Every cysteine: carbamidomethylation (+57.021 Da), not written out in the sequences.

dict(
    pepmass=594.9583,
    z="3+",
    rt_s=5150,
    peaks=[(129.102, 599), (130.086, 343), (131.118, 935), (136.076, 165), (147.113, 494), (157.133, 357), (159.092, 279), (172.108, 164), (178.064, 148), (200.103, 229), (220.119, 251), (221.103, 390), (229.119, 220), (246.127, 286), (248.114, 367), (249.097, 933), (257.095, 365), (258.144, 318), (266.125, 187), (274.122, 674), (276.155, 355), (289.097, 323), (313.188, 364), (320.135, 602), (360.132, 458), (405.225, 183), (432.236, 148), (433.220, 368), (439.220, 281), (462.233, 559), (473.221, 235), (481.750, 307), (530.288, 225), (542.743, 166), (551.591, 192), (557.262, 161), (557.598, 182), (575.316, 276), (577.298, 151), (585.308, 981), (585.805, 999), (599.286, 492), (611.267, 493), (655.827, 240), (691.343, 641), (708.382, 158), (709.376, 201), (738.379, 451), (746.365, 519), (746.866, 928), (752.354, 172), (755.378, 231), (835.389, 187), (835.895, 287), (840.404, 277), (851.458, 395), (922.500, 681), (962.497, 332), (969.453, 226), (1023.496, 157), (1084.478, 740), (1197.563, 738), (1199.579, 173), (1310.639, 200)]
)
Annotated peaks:
147.11  y1
276.16  y2
439.22  y3
611.27  y5
840.40  y7
969.45  y8
1084.48  y9
542.74  y9(2+)
1197.56  y10
599.29  y10(2+)
1310.64  y11
655.83  y11(2+)
691.34  y12(2+)
755.38  y13(2+)
835.39  y14(2+)
557.26  y14(3+)
274.12  b2
473.22  b4
129.10  y1-H2O
130.09  y1-NH3
258.14  y2-H2O
746.37  y13-H2O(2+)
746.87  y13-NH3(2+)
246.13  a2
313.19  int. QAI
360.13  int. CQA
136.08  imm(Y)
557.60  y14(3+) iso1
835.90  y14(2+) iso1
Possible peptides: {"LCQAILDETKGDYEK": "99%"}
Mods: only the fixed ones
Chemical formula: C76H123N19O28S
Calculated mass: 1781.8506 Da
Intensity explained: 47%
Backbone bonds with an ion: 12 of 14
Protein match: Annexin A1 (ANXA1, P04083)
Species: Homo sapiens
Order taken from the database: T9-K10, G11-D12
Likely interfering peptide: QHALYIWEK/2 at m/z 594.31, with b2 266.13, y3 462.23, y4 575.32, y5 738.38, y7 922.50

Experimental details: Sample from Homo sapiens. Conditions of this sample: material: peripheral blood mononuclear cell nuclear extract; treatment: none (nuclear proteome); extract: nuclear extract, FASP digest; method: label-free, SAX fractionation; fraction: SAX pH 6. MS/MS fragmentation: HCD.